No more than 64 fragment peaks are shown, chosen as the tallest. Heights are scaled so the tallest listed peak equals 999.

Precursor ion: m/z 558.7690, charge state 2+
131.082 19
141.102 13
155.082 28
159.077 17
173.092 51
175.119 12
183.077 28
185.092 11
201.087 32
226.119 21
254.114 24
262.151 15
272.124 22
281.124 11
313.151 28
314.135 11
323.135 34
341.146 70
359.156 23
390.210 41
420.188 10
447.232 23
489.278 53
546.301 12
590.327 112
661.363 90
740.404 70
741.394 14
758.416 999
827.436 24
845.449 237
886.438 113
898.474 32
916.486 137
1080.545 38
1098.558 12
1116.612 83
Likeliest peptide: ETPDQVGSQR
ID confidence: 90%
Chemical formula: C44H73N15O19
Share of listed intensity explained: 8%
Cleavages seen: 5 of 9
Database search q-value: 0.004
Source protein: Protein kinase C epsilon type (PRKCE, Q02156)
Location: 227-236
Measured neutral mass: 1115.523 Da
Identified fragments: 175.119: y(1) | 390.210: y(3) | 447.232: y(4) | 546.301: y(5) | 886.438: y(8)
Another precursor seems to contribute: EAASPATVQSR (2+), giving 201.087: b(2) | 262.151: y(2) | 272.124: b(3) | 359.156: b(4) | 489.278: y(4) | 590.327: y(5) | 661.363: y(6) | 758.416: y(7) | 845.449: y(8) | 916.486: y(9)

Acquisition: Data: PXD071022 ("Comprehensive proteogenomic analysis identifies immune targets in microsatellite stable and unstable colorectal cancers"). Sample from Homo sapiens. Frozen tumour tissue was homogenised and lysed in CHAPS. MHC I complexes were immunoprecipitated with W6/32, eluted with acid and peptides desalted on C18 stage tips. Runs used a nanoLC Aurora 25 cm C18 column with a 106 min gradient on an Orbitrap Ascend in DDA mode. The peptides were measured without protease digestion. The instrument used was Orbitrap Ascend.